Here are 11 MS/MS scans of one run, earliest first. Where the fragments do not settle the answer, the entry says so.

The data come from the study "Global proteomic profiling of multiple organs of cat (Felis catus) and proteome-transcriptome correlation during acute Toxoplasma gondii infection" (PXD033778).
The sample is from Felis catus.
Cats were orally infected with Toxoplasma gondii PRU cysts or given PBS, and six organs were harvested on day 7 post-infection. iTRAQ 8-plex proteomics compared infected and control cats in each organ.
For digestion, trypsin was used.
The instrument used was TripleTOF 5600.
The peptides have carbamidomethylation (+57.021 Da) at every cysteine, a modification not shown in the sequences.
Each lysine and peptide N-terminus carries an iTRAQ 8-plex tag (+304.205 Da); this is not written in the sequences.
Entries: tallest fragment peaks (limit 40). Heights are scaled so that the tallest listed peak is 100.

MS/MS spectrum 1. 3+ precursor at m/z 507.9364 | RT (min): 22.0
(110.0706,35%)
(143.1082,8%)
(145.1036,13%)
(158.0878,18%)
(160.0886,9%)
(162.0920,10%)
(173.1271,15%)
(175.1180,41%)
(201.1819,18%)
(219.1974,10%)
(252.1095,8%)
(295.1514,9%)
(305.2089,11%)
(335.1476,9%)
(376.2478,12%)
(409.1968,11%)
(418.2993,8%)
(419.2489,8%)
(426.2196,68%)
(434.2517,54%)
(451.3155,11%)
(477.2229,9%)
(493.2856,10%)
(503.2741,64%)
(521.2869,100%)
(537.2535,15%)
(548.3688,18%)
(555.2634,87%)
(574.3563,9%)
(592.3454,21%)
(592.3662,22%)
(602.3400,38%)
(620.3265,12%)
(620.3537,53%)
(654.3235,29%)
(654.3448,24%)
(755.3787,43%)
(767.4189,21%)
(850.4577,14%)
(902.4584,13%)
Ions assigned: immonium H 110.0706, y1 175.1180, internal GGH 252.1095, y2-NH3 295.1514, y4-NH3 409.1968, y4 426.2196, b1 434.2517, a2 493.2856, b2-H2O 503.2741, b2 521.2869, y5-H2O 537.2535, y5 555.2634, a3 592.3662, b3-H2O 602.3400, b3 620.3537, y6 654.3235, y7 755.3787, b4 767.4189, b5-H2O 850.4577, y8 902.4584
Potential peptides:
1. ESVFTVEGGHR, 0.99
PTMs: only the fixed ones
Elemental formula: C59[13C]7H104N19[15N]O21
Mass error: -1.1 ppm
Species: Felis catus

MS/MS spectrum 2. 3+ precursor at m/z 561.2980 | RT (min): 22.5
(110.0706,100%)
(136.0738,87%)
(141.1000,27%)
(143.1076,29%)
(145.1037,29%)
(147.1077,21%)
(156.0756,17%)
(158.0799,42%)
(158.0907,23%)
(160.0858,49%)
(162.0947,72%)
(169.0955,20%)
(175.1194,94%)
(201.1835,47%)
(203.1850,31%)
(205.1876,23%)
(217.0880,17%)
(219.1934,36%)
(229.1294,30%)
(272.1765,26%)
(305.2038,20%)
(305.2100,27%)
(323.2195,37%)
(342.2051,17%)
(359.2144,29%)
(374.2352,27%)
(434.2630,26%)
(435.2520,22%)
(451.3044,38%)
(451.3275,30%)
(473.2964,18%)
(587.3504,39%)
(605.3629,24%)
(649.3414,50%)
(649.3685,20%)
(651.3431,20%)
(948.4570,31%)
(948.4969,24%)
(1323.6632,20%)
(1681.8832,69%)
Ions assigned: y1-NH3 158.0907, y1 175.1194, y2-NH3 229.1294, b1 434.2630, y5 587.3504, b5 948.4570, b8 1323.6632, p 1681.8832
Potential peptides:
1. ERNEDFVEIAR, 0.99
PTMs: only the fixed ones
Elemental formula: C65[13C]7H116N21[15N]O24
Mass error: -1.0 ppm
Species: Felis catus

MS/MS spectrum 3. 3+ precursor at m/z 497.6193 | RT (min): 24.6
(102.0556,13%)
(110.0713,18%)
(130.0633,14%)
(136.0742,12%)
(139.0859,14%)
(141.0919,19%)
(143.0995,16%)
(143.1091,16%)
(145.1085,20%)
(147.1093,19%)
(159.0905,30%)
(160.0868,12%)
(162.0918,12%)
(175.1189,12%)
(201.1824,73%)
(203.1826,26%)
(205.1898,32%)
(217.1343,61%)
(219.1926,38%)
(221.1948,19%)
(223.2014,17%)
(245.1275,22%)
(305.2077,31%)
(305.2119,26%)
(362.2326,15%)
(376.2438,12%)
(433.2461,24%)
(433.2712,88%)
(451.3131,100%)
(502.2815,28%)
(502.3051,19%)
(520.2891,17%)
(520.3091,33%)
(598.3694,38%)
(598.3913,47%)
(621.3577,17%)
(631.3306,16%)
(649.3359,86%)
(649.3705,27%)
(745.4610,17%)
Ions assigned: immonium E 102.0556, tag ion 305.2119, b1 433.2712, y1 451.3131, b2 520.3091, y2 598.3913, a3 621.3577, b3-H2O 631.3306, b3 649.3359, y3 745.4610
Potential peptides:
1. QSEPFFK, 0.98
PTMs: only the fixed ones
Elemental formula: C56[13C]14H107N15[15N]2O18
Mass error: -2.0 ppm
Species: Felis catus

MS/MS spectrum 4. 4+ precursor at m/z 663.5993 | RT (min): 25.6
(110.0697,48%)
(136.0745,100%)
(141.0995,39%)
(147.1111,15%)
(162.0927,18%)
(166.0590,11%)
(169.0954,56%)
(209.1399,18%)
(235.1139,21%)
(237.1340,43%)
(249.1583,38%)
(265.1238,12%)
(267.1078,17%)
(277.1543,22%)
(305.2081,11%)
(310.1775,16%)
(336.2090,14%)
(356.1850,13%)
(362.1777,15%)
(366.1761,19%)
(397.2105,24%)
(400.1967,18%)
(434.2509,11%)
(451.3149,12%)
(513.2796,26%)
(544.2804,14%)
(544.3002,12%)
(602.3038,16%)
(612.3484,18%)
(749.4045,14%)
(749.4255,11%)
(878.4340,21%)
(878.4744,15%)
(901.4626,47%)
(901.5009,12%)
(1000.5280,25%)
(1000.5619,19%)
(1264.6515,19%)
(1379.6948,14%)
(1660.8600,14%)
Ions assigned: nothing assigned
Potential peptides: unknown

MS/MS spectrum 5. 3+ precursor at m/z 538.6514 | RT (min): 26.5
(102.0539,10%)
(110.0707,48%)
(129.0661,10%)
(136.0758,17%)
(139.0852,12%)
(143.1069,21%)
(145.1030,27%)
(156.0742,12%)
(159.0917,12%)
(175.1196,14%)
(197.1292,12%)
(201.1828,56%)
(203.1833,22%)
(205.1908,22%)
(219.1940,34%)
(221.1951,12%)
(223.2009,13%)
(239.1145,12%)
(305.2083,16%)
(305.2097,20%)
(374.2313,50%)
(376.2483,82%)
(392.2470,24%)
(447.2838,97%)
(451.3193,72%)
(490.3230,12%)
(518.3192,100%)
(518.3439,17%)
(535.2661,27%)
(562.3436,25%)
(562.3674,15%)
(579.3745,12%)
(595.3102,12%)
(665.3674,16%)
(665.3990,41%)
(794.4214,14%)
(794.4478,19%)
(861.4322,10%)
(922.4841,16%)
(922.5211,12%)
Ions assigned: immonium E 102.0539, tag ion 305.2097, b1 376.2483, b2 447.2838, y1 451.3193, a3 490.3230, b3 518.3192, y2-NH3 562.3436, y2 579.3745, b4 665.3990, b5 794.4478, b6 922.4841
Potential peptides:
1. AAAFEQLQK, 0.99
PTMs: only the fixed ones
Elemental formula: C59[13C]14H120N18[15N]2O20
Mass error: -4.6 ppm
Species: Felis catus

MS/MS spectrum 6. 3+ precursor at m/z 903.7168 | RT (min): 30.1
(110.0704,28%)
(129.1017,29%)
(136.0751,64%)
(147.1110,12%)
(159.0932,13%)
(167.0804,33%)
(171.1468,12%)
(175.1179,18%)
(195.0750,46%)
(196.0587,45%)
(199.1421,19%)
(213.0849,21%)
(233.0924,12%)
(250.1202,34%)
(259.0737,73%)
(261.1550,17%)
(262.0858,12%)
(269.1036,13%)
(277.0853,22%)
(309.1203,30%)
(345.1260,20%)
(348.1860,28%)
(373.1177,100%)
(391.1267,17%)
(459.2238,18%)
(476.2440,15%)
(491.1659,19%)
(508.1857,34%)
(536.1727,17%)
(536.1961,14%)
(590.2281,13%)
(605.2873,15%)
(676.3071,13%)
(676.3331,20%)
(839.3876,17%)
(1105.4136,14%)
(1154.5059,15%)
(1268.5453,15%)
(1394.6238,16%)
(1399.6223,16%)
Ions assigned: nothing assigned
Potential peptides: no peptide assigned

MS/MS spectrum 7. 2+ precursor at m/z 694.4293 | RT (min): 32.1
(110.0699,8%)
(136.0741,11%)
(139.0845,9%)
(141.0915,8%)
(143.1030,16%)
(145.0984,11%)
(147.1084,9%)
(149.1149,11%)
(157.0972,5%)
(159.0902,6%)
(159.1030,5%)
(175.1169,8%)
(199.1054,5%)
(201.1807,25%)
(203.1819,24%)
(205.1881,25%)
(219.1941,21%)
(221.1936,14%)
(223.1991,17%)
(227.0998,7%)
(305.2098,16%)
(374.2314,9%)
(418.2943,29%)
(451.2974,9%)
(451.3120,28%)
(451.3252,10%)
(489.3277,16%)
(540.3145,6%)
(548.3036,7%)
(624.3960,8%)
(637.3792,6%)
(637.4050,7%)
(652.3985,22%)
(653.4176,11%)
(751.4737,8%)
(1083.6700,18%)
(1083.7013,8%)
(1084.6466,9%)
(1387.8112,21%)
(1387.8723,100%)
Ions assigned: tag ion 305.2098, b1 418.2943, y1 451.3120, y3 637.3792, b4 751.4737
Potential peptides:
1. LVFSGEK, 0.40
2. LYAVSVK, 0.10
More than one sequence is compatible with the scan.

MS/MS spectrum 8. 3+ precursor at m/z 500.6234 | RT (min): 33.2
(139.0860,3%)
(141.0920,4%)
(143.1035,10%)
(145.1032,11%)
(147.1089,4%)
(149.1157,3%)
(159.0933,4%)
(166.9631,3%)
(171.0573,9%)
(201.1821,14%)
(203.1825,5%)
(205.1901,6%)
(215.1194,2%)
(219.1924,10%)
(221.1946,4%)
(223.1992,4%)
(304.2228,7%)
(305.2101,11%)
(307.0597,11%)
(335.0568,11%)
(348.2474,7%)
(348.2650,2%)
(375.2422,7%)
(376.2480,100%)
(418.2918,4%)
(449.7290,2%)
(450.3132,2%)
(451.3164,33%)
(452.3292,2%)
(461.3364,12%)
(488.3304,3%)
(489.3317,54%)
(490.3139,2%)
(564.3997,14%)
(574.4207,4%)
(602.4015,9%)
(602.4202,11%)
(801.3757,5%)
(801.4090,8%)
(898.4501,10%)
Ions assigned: nothing assigned
Potential peptides: unidentified

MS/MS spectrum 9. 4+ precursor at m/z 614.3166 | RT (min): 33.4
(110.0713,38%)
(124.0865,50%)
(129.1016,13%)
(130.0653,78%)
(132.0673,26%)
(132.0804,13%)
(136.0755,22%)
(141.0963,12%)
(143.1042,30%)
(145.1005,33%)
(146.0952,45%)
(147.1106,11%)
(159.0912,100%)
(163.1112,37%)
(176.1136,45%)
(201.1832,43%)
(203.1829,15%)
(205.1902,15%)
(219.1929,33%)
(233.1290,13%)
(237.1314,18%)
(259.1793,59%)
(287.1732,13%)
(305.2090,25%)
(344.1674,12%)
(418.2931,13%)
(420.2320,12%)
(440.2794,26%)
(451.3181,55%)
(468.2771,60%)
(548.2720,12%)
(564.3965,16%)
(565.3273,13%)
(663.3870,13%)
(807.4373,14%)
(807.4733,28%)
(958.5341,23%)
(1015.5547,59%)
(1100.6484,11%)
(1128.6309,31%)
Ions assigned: nothing assigned
Potential peptides: none found

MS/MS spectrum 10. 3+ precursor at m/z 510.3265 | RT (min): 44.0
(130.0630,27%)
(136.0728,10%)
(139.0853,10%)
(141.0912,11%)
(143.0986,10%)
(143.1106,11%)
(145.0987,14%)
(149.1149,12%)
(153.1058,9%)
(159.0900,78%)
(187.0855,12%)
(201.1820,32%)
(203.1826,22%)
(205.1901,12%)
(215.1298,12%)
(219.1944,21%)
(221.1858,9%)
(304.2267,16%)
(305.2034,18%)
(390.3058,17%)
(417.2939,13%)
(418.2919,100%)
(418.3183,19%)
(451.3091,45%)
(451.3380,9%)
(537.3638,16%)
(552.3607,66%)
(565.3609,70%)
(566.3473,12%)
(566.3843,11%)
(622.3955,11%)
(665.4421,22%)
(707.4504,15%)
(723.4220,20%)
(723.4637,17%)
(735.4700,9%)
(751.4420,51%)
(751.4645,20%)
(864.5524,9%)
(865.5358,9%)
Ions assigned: immonium W 159.0900, b1 418.2919, y1 451.3091, a2 537.3638, y2 552.3607, b2 565.3609, y3 665.4421, b3 751.4420
Potential peptides:
1. IFWLITK, 0.99
PTMs: only the fixed ones
Elemental formula: C62[13C]14H121N15[15N]2O15
Mass error: -4.0 ppm
Species: Felis catus

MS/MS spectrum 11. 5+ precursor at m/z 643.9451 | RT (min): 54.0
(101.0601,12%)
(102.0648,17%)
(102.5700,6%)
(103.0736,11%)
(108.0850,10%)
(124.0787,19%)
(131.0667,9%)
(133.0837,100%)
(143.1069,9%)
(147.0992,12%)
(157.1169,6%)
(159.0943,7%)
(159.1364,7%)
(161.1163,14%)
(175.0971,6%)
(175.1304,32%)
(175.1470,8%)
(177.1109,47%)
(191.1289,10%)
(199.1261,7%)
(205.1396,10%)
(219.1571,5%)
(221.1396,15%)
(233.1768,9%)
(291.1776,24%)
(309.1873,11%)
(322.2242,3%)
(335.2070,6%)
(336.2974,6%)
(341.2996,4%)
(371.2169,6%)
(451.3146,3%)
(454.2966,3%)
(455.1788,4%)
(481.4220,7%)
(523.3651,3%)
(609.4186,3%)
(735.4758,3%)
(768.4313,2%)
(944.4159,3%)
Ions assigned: nothing assigned
Potential peptides: no reliable match